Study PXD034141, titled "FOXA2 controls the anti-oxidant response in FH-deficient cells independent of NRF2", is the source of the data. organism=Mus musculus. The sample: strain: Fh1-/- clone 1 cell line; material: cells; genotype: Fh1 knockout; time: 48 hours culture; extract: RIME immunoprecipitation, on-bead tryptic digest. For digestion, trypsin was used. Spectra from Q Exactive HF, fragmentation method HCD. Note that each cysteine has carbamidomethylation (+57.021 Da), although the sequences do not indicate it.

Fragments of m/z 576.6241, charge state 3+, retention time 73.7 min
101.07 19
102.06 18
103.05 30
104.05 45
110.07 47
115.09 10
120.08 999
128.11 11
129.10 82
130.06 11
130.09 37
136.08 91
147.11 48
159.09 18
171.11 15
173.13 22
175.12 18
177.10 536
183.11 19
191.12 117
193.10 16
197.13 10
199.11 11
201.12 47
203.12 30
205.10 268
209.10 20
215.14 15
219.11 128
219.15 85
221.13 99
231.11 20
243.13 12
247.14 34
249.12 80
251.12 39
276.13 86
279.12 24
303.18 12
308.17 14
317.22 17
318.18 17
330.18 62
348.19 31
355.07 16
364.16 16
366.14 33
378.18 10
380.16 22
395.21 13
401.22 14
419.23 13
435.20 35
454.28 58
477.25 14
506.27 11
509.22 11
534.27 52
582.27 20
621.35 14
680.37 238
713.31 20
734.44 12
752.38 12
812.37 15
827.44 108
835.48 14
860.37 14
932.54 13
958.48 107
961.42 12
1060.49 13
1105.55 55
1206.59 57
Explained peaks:
102.06 → imm E
104.05 → imm M
110.07 → imm H
120.08 → imm F
129.10 → y1-H2O
130.09 → y1-NH3
147.11 → y1
171.11 → int(AV)
173.13 → int(VT-CO)
177.10 → a2
183.11 → int(VT-H2O)
191.12 → int(FA-CO)
201.12 → int(VT)
205.10 → b2
209.10 → int(HA)
219.11 → int(FA)
219.15 → int(FV-CO)
221.13 → int(TF-CO)
231.11 → int(TF-H2O)
247.14 → int(FV)
249.12 → int(TF)
251.12 → int(FM-CO)
276.13 → b3
279.12 → int(FM)
308.17 → int(HAV)
317.22 → y3
318.18 → int(AFV)
330.18 → int(FVT-H2O)
348.19 → int(FVT)
364.16 → int(PEH)
380.16 → int(TFM)
419.23 → int(AFVT)
435.20 → int(PEHA)
454.28 → y4
534.27 → int(PEHAV)
680.37 → y6
752.38 → b7-H2O
827.44 → y7
958.48 → y8
1105.55 → y9
1206.59 → y10
Suggested sequence: GFAFVTFMFPEHAVK
Probability: 99%
Modified residues: none
Monoisotopic mass: 1726.8541 Da
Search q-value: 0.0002
Residues the ladder does not order: G1-F2, F4-V5, P10-E11, A13-V14